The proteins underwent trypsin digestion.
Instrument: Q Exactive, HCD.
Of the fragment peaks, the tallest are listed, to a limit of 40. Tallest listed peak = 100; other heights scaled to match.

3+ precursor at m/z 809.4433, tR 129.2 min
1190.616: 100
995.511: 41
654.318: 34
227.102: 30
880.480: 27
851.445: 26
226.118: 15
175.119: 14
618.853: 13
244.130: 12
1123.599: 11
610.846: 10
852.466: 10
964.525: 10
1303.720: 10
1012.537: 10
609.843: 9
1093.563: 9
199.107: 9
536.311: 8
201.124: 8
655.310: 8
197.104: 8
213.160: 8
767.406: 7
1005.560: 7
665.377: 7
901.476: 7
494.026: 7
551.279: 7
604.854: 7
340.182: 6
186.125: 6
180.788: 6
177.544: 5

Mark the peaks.
175.119,y(1) +R
536.311,y(4) +TLF
851.445,y(6) +WE
964.525,y(7) +I
1093.563,y(8) +E
1190.616,y(9) +P
1303.720,y(10) +L
654.318,b(6)
767.406,b(7) +I
880.480,b(8) +I
995.511,b(9) +D
1123.599,b(10) +K
618.853,b(11)++ +L
197.104,b(2)-NH3
609.843,b(11)-H2O++
199.107,PE-CO internal
227.102,PE internal
244.130,DK internal
655.310,PEIWE internal

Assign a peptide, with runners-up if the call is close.
GRPLDDIIDKLPEIWETLFR, probability 99%

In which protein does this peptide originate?
Proteasome adapter and scaffold protein ECM29 (ECPAS, Q5VYK3), residues 1192 to 1211.

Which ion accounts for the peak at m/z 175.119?
m/z 175.119 is y(1): the last residue (R), charge 1+.

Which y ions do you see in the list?
y1, y4, y6, y7, y8, y9 and y10.

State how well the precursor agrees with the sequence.
The m/z should be 809.4408 in theory, so the error is +3.1 ppm.